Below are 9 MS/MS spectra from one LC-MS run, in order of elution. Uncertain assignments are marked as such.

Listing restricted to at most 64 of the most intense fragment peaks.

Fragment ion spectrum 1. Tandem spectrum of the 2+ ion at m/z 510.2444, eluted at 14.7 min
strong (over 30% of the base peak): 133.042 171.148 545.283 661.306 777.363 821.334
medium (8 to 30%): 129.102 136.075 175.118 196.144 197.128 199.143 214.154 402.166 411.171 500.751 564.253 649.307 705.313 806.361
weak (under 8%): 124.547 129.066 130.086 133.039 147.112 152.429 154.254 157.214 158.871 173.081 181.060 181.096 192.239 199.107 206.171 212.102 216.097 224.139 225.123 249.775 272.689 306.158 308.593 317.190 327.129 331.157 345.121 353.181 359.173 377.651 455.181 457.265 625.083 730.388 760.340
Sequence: VVC[+57.0215]PSC[+57.0215]AAR (70%)
Measured neutral mass: 1018.474 Da
What each peak is: imm. C(cam) (133.04); a2 (171.15); y1 (175.12); b2 (199.14); y3 (317.19); y6 2+ (331.16); int(C[+57.0215]PS) (345.12); b3 (359.17); y7-H2O 2+ (402.17); y7 2+ (411.17); y5 (564.25); y6 (661.31); y7 (821.33)

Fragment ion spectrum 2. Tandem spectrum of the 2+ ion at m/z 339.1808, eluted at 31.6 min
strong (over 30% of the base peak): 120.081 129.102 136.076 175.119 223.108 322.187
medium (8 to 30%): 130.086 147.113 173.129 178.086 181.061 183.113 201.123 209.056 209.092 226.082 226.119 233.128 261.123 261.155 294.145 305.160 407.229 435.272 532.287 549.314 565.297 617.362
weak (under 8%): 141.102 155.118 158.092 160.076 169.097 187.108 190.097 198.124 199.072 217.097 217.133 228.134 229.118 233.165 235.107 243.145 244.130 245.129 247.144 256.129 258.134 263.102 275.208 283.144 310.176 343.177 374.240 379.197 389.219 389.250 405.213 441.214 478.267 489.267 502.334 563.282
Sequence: unassigned
Measured neutral mass: 676.347 Da

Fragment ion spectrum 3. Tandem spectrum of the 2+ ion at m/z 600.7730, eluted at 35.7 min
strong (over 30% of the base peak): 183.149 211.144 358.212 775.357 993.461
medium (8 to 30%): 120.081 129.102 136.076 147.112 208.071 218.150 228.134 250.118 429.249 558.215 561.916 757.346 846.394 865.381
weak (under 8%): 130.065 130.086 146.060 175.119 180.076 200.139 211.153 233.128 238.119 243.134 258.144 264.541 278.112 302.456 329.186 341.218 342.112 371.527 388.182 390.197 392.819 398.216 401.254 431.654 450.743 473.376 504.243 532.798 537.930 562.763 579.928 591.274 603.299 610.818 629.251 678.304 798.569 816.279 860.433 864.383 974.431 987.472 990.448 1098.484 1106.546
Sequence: unassigned
Measured neutral mass: 1199.531 Da

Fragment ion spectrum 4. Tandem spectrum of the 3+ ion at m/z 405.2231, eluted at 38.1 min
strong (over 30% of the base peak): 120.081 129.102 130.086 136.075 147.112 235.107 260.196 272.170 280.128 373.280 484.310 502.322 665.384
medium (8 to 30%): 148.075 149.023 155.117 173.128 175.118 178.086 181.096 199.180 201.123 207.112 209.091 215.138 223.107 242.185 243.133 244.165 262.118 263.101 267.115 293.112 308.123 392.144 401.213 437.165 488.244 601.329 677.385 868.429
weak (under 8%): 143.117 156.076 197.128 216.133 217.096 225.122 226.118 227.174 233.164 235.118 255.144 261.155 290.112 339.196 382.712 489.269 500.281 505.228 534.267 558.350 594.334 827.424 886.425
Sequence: no confident match
Measured neutral mass: 1212.647 Da

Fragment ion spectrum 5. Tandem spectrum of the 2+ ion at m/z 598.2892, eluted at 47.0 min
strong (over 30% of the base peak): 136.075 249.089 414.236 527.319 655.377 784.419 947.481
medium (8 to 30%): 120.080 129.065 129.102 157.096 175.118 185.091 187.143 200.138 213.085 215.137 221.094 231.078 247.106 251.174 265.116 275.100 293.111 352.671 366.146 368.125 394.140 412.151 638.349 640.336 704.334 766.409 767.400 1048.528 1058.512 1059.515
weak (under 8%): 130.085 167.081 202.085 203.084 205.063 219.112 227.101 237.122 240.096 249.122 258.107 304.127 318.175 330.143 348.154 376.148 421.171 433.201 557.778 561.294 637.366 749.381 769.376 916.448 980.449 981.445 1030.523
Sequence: unidentified
Measured neutral mass: 1194.564 Da

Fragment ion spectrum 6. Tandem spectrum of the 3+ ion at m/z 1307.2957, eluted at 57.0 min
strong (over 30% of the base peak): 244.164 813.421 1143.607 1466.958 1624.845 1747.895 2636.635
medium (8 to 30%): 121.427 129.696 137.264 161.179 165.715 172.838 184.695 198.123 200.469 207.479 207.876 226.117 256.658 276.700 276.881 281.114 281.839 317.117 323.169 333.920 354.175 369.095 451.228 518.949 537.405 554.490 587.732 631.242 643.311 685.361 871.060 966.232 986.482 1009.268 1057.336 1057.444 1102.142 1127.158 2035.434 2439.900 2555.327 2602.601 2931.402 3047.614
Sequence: unknown
Measured neutral mass: 3918.865 Da

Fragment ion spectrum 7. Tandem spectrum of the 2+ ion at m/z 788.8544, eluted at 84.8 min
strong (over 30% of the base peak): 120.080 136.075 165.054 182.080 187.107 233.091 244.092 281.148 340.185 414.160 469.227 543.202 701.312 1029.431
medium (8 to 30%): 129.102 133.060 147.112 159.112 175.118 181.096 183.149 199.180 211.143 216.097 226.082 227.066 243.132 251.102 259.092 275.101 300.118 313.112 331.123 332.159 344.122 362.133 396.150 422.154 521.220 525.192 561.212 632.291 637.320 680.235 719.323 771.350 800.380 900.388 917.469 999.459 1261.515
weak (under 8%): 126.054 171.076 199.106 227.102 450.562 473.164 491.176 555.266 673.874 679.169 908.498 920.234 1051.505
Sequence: none found
Measured neutral mass: 1575.694 Da

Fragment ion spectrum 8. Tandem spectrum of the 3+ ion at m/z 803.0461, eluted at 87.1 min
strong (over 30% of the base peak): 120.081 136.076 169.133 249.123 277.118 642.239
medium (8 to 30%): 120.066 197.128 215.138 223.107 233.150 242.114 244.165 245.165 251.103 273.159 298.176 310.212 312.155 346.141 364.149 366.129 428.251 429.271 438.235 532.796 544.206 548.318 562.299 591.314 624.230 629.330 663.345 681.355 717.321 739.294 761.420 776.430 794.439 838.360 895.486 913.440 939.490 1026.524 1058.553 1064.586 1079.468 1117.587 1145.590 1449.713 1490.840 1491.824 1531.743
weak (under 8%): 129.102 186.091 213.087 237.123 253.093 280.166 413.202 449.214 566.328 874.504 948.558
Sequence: unknown
Measured neutral mass: 2406.116 Da

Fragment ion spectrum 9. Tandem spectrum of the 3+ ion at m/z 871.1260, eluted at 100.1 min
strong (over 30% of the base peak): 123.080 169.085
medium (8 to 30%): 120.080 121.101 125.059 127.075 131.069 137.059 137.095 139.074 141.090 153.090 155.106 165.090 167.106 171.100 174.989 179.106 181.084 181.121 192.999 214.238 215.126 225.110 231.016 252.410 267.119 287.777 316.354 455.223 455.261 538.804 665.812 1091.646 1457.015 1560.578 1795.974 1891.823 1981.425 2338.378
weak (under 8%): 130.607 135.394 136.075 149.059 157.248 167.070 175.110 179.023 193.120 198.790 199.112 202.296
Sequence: unknown
Measured neutral mass: 2610.356 Da

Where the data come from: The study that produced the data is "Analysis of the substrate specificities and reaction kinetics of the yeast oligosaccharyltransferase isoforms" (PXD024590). Origin (species): Saccharomyces cerevisiae. Experimental condition: strain: BY4742 derivative; material: purified oligosaccharyltransferase complex; genotype: OST3 complex only (ost6 deletion, OST3 overexpression, OST4-1D4 tag); extract: tryptic peptides, EndoH deglycosylated. Protein digestion was performed with trypsin. Spectra were recorded on Q Exactive using HCD fragmentation.